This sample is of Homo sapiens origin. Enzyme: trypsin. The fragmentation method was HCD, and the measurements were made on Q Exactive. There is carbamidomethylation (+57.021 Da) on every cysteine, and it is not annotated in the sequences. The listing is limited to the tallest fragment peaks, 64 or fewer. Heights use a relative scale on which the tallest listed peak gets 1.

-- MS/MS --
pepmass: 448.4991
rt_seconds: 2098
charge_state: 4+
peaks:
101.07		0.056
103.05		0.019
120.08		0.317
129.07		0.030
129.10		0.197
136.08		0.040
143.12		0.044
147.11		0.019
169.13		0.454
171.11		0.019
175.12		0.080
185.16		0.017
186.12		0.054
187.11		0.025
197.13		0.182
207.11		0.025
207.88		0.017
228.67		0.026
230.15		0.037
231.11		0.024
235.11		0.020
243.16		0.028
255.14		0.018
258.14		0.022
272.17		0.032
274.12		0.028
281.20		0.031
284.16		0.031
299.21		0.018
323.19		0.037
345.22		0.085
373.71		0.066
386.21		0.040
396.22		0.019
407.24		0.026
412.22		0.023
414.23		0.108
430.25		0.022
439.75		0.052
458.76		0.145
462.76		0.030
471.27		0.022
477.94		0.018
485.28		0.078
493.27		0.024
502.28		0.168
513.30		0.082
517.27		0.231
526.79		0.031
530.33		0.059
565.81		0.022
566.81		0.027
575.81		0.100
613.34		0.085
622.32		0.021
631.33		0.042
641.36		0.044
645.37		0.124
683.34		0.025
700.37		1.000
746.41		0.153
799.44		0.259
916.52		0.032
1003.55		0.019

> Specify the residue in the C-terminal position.
The residue is arginine (R).

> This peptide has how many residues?
The peptide is 17 residues long.

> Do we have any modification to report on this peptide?
The answer is no.

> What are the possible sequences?
#1 GKLDVQFSGLTKGDAVR [0.99]

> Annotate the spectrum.
101.07: Imm-Q, 120.08: Imm-F, 175.12: y1, 186.12: b2, 258.14: SGL internal, 281.20: b3-H2O, 299.21: b3, 323.19: y6(2+), 345.22: y3, 373.71: y7(2+), 396.22: b4-H2O, 414.23: b4, 430.25: y8(2+), 458.76: y9(2+), 493.27: y10-H2O(2+), 502.28: y10(2+), 513.30: b5, 517.27: y5, 566.81: y11-H2O(2+), 575.81: y11(2+), 631.33: y12-NH3(2+), 641.36: b6, 645.37: y6, 746.41: y7, 916.52: y9, 1003.55: y10

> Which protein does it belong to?
Filamin-A (FLNA, P21333), residues 905 to 921.

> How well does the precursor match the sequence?
A theoretical m/z of 448.4994 puts the error at -0.8 ppm.

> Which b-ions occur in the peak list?
b2, b3, b4, b5 and b6.

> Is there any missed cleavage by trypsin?
Cleavage did not occur after K2 and K12; the total is 2.